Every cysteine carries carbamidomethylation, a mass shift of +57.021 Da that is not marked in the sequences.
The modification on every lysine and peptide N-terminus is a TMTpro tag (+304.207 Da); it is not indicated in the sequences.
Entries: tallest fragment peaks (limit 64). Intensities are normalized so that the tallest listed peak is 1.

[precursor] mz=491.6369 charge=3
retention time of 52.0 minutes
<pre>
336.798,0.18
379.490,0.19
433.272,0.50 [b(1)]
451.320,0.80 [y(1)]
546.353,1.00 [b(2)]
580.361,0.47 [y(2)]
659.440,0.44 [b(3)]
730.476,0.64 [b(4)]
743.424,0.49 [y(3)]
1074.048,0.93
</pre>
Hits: {"QLLAYEK": "99%"}
PTMs: only the fixed ones
Chemical formula: C56[13C]14H115N11[15N]4O18
Matched intensity: 77%
Cleavages seen: 6 of 6

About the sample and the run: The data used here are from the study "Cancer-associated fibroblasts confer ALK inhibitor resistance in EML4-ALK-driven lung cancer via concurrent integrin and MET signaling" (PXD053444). Sample source (organism): Homo sapiens. For digestion, trypsin was used. The mass spectrometer was Q Exactive.